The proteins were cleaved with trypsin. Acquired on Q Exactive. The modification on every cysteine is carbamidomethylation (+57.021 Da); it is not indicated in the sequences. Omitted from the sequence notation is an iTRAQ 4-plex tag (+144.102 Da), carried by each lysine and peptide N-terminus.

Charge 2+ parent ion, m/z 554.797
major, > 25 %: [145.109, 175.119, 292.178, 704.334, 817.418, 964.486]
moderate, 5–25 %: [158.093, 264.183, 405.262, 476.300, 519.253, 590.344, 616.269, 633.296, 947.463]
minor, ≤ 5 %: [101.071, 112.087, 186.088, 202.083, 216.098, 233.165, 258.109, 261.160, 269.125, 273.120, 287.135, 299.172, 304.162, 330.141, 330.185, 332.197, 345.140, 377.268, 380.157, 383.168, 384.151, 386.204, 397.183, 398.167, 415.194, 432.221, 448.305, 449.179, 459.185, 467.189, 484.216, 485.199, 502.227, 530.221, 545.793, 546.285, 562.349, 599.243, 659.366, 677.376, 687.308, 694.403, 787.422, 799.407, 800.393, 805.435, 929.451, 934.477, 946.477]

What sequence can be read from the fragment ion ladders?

The 2+ precursor at m/z 554.797 corresponds to a neutral mass of 1107.579 Da.

Here is the y series, read from the C-terminus and starting from water plus a proton (19.018):
y1 175.119: +156.101 = R
y2 304.162: +129.043 = E
y3 432.221: +128.059 = Q
y4 519.253: +87.032 = S
y5 633.296: +114.043 = N
y6 704.334: +71.038 = A
y7 817.418: +113.084 = L/I
Difference between MH+ and the last y ion: 291.17 = F with the terminal +144.10

b series, read from the N-terminus, starting from a proton (1.007):
b1 292.178: +291.171 = F with the terminal +144.10
b2 405.262: +113.084 = L/I
b3 476.300: +71.038 = A
b4 590.344: +114.044 = N
b5 677.376: +87.032 = S
b6 805.435: +128.059 = Q
b7 934.477: +129.042 = E
The whole peptide (MH+ - H2O) lies 156.10 above the last b ion, matching R

Answer: the peptide is FLANSQER, with calculated mass 1107.579 Da. The masses do not tell L from I, so that choice is not read from the ladders.

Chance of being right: 0.99
Fragment assignments:
817.418 y7+
704.334 y6+
175.119 y1+
145.109 intact tag
292.178 b1+
633.296 y5+
476.300 b3+
264.183 a1+
405.262 b2+
590.344 b4+
519.253 y4+
158.093 y1-NH3+
616.269 y5-NH3+
287.135 y2-NH3+
546.285 precursor-NH3++
687.308 y6-NH3+
800.393 y7-NH3+
677.376 b5+
502.227 y4-NH3+
304.162 y2+
415.194 y3-NH3+
432.221 y3+
216.098 int(SQ)
659.366 b5-H2O+
377.268 a2+
273.120 int(ANS)
112.087 imm. R-NH3
934.477 b7+
186.088 int(AN)
330.141 int(NSQ)
345.140 int(SQE)
545.793 precursor-H2O++
787.422 b6-H2O+
805.435 b6+
202.083 int(NS)
459.185 int(NSQE)
258.109 int(QE)
799.407 y7-H2O+
448.305 a3+
101.071 imm. Q
299.172 int(LAN)
562.349 a4+
386.204 int(LANS)